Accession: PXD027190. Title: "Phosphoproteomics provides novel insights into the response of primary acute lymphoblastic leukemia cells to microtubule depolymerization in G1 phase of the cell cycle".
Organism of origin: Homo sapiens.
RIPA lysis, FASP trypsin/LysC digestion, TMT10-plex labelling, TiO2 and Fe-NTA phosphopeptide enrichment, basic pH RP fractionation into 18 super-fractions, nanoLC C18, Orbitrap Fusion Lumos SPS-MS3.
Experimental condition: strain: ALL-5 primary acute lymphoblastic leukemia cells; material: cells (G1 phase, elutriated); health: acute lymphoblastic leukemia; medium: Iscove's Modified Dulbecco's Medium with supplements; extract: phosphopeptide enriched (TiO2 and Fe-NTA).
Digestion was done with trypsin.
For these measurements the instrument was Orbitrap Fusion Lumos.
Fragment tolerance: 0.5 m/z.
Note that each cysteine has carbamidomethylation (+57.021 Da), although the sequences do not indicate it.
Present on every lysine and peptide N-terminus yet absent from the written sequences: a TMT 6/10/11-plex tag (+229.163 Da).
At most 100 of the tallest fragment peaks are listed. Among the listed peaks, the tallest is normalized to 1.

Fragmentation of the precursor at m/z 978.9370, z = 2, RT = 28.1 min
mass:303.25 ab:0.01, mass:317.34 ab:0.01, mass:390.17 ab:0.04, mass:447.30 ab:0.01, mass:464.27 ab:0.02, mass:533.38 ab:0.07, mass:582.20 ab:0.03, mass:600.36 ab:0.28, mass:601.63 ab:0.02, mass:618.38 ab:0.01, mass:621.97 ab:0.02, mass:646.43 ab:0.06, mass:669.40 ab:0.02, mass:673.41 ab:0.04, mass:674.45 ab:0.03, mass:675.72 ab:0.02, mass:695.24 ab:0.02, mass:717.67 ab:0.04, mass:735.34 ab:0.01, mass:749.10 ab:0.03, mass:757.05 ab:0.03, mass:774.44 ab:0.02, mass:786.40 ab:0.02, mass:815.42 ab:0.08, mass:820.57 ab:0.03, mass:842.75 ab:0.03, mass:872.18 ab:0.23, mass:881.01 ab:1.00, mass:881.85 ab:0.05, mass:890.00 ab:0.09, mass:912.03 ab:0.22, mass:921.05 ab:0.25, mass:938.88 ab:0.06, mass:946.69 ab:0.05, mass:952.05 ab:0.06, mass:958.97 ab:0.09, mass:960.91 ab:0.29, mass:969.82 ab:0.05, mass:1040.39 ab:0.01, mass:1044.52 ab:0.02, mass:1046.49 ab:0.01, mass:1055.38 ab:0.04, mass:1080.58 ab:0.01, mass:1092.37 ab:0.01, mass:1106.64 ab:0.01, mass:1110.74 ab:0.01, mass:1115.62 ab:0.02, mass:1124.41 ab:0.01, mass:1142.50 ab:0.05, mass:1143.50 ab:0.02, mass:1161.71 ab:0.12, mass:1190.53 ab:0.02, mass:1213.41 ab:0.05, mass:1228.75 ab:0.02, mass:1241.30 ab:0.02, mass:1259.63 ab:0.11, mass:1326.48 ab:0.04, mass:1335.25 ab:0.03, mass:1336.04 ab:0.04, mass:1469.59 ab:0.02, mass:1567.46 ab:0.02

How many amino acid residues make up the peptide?
Its length is 15 residues.

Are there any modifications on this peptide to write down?
Yes, the peptide carries phosphorylation on S3 and phosphorylation on S10.

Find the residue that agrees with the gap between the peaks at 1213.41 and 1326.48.
The gap amounts to 113.07; the matching residue is leucine or isoleucine (L/I) at residue mass 113.08.

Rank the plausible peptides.
SFS(ph)LASSSNS(ph)PISQR
Reliability: high, 95%

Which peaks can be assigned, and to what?
390.17 is y3, 464.27 is b2, 533.38 is b3-H3PO4, 582.20 is y5-H2O, 600.36 is y5, 646.43 is b4-H3PO4, 669.40 is y6-H3PO4, 815.42 is b5, 881.01 is y7, 881.85 is y7 13C, 969.82 is p-H2O^2, 1044.52 is y10-H3PO4, 1055.38 is y9, 1115.62 is y11-H3PO4, 1142.50 is y10, 1143.50 is y10 13C, 1190.53 is b9, 1213.41 is y11, 1228.75 is y12-H3PO4, 1259.63 is b10-H3PO4, 1326.48 is y12, 1469.59 is b12-H3PO4, 1567.46 is b12